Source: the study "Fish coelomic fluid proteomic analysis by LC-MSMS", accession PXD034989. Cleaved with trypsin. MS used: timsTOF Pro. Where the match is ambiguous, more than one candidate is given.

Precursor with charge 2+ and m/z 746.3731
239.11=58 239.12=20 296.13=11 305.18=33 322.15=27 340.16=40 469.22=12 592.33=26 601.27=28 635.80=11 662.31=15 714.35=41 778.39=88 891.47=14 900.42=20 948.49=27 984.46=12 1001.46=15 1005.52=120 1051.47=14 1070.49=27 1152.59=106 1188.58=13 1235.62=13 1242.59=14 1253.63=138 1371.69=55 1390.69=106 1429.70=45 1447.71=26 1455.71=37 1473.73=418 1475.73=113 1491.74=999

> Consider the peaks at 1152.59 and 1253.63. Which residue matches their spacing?
The residue mass of threonine (T) is 101.05, which matches the gap of 101.04.

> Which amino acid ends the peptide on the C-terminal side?
It is lysine (K).

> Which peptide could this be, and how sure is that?
THTFGGIGETSVTGK
Estimated probability: 99%

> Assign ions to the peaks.
239.11 [b2], 305.18 [y3], 322.15 [b3-H2O], 340.16 [b3], 469.22 [b4-H2O], 592.33 [y6], 601.27 [b6], 635.80 [b13-H2O++], 714.35 [b7], 778.39 [y8], 891.47 [y9], 900.42 [b9], 948.49 [y10], 1001.46 [b10], 1005.52 [y11], 1070.49 [b11-H2O], 1152.59 [y12], 1235.62 [y13-H2O], 1253.63 [y13], 1390.69 [y14], 1491.74 [precursor]

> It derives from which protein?
Uncharacterized protein (A0A8C1RB71, Cyprinus carpio), residues 219 to 233; number of other genes with the same peptide: 3.

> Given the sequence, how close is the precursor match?
Taking 746.3755 as the calculated m/z, the error equals -3.3 ppm.

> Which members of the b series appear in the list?
b2, b3, b6, b7, b9 and b10.